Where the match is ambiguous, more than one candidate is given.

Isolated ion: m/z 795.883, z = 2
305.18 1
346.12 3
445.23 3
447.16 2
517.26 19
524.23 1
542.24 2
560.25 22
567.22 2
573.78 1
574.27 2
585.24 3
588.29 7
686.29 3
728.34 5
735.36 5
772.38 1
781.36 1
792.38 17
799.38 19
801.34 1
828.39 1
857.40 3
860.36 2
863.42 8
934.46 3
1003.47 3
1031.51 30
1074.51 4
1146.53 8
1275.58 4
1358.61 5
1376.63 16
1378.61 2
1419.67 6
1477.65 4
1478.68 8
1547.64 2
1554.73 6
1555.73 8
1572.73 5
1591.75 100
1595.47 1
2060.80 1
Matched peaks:
305.18 → y3+
517.26 → y5+
588.29 → y6+
735.36 → y7+
792.38 → y8+
863.42 → y9+
934.46 → y10+
1031.51 → y11+
1146.53 → y12+
573.78 → y12++
1275.58 → y13+
1376.63 → y14+
1477.65 → y15+
445.23 → b4+
560.25 → b5+
728.34 → b7+
799.38 → b8+
1003.47 → b10+
1074.51 → b11+
1358.61 → y14-H2O+
542.24 → b5-H2O+
781.36 → b8-H2O+
Candidate: ITTEDPAAGFAPDTGK, 99%
Modifications: none | Calculated monoisotopic mass: 1589.7573 Da | Cleavages seen: 12 of 15 | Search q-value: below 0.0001 | Stretches of unproven order: P12-D13, T14-K16

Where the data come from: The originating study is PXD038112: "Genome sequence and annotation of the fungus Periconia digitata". organism=Periconia digitata. Digestion: trypsin. Source instrument: timsTOF Pro.